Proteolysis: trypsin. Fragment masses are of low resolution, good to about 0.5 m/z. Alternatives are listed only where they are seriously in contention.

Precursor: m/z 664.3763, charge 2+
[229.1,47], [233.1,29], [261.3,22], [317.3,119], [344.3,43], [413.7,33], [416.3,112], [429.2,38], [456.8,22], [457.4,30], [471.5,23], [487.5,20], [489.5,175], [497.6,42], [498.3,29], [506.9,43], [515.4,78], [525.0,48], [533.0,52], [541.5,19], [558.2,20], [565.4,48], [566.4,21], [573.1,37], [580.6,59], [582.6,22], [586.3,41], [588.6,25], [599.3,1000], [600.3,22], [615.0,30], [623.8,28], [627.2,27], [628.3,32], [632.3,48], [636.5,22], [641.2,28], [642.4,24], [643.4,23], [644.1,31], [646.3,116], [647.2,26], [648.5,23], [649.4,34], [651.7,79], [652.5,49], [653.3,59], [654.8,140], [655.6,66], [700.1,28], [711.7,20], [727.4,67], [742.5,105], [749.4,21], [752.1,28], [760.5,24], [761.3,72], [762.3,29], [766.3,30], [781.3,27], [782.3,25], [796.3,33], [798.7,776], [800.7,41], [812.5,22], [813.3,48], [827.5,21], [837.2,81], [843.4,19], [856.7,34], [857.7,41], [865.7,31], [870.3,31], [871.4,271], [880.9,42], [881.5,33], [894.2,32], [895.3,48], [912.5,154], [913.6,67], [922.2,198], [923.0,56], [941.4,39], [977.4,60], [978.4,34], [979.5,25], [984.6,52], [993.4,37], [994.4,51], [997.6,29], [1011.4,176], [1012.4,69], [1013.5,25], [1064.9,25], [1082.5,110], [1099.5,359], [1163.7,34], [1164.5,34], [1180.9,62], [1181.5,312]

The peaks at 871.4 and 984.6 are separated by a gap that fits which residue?
A gap of 113.2 fits leucine or isoleucine (L/I), residue mass 113.1.

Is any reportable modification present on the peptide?
The answer is no.

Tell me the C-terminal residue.
The residue is lysine (K).

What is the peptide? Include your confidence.
VEDIENLVVAVK, probability 99%

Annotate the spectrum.
317.3 -> y3, 416.3 -> y4, 515.4 -> y5, 742.5 -> y7, 871.4 -> y8, 984.6 -> y9, 1099.5 -> y10, 586.3 -> b5, 700.1 -> b6, 813.3 -> b7, 912.5 -> b8, 1011.4 -> b9, 1082.5 -> b10, 1181.5 -> b11, 498.3 -> y5-17, 796.3 -> b7-17, 1163.7 -> b11-18, 429.2 -> a4, 558.2 -> a5, 913.6 -> b8 M+1, 1012.4 -> b9 M+1

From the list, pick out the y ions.
y3, y4, y5, y7, y8, y9 and y10.

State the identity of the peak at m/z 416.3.
The ion y4 accounts for m/z 416.3: the last 4 residues (VAVK), charge 1+.

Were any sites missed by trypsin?
It has none.

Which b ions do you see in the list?
b5, b6, b7, b8, b9, b10 and b11.